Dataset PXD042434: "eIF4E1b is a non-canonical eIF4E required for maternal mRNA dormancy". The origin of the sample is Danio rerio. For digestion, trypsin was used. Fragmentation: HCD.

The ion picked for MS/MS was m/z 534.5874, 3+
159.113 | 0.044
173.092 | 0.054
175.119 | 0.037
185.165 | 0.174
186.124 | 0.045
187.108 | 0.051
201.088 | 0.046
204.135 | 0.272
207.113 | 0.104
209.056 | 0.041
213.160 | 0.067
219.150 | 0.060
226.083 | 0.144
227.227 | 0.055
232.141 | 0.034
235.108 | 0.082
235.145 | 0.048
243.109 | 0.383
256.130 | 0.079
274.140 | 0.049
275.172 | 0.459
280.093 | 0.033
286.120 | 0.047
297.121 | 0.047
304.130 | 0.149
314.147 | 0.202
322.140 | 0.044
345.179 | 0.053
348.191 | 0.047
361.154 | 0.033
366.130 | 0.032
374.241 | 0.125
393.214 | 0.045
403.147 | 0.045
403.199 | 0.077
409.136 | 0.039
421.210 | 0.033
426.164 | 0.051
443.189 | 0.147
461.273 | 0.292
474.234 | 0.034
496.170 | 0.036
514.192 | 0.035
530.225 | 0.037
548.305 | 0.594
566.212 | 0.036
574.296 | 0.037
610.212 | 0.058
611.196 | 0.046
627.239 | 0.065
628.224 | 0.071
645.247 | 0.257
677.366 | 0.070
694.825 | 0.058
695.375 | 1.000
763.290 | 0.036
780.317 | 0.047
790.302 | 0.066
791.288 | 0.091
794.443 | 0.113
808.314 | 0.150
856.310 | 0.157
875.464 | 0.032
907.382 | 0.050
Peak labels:
- 204.135: y2 +GK
- 275.172: y3 +A
- 374.241: y4 +V
- 461.273: y5 +S
- 548.305: y6 +S
- 695.375: y7 +F
- 348.191: y7(2+)
- 794.443: y8 +V
- 243.109: b2 +NQ
- 314.147: b3 +A
- 443.189: b4 +E
- 530.225: b5 +S
- 645.247: b6 +D
- 808.314: b7 +Y
- 907.382: b8 +V
- 186.124: y2-18
- 187.108: y2-17
- 677.366: y7-18
- 226.083: b2-17
- 297.121: b3-17
- 426.164: b4-17
- 627.239: b6-18
- 628.224: b6-17
- 790.302: b7-18
- 791.288: b7-17
- 780.317: a7
- 173.092: internal AE-28
- 201.088: internal AE
- 207.113: internal FS-28
- 235.108: internal FS
- 256.130: internal SSV-18
- 274.140: internal SSV
- 304.130: internal FSS-18
- 322.140: internal FSS
- 345.179: internal SSVA
- 366.130: internal SDY
- 403.147: internal AESD
- 421.210: internal VFSS
Rank 1: NQAESDYVFSSVAGK
Reliability: 99%
Close rivals: none
Modifications: none
Chemical formula: C69H104N18O26
Share of listed intensity explained: 80%
Backbone bonds with an ion: 12 of 14
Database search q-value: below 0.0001
From protein: Protein angel homolog 1 (angel1, A0A8M9Q6S3)
Position in protein: 124-138
Organism: Danio rerio
Observed mass: 1600.740 Da
Residues the ladder does not order: N1-Q2, G14-K15